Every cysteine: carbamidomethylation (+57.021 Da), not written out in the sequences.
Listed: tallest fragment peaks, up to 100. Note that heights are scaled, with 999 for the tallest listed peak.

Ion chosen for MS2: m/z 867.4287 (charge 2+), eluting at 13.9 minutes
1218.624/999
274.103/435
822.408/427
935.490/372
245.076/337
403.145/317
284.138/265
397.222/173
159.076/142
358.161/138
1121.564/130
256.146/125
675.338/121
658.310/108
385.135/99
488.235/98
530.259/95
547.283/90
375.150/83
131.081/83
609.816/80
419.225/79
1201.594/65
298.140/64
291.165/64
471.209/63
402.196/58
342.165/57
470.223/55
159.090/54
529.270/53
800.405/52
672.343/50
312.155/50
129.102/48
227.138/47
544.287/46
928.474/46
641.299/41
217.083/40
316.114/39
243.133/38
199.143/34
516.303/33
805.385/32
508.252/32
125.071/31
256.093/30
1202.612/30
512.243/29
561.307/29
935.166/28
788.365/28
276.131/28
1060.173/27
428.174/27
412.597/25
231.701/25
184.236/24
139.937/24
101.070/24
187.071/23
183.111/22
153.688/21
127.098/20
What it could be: {"SADELPWLFQQQGSK": "almost certain"}
Formula: C78H116N20O25
Error: +0.5 ppm
Bonds covered: 11 of 14
Observed mass: 1732.843 Da
Annotated peaks: 101.070 [Q immonium], 129.102 [y1-H2O], 131.081 [a2], 159.076 [b2], 159.090 [W immonium], 187.071 [int. AD], 217.083 [int. DE-CO], 243.133 [int. EL], 245.076 [int. DE], 256.093 [b3-H2O], 256.146 [int. PW-CO], 274.103 [b3], 276.131 [int. FQ], 284.138 [int. PW], 291.165 [y3], 316.114 [int. ADE], 358.161 [int. DEL], 375.150 [a4], 385.135 [b4-H2O], 397.222 [int. LPW], 402.196 [y4-NH3], 403.145 [b4], 419.225 [y4], 529.270 [y5-H2O], 530.259 [y5-NH3], 544.287 [int. PWLF], 547.283 [y5], 609.816 [y10²⁺], 658.310 [y6-NH3], 675.338 [y6], 800.405 [int. PWLFQQ], 805.385 [y7-NH3], 822.408 [y7], 935.490 [y8], 1121.564 [y9], 1201.594 [y10-NH3], 1218.624 [y10]

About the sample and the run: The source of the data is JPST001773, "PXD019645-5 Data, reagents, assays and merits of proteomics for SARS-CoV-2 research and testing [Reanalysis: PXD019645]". The proteins had been digested by trypsin. Spectra from Orbitrap Fusion Lumos.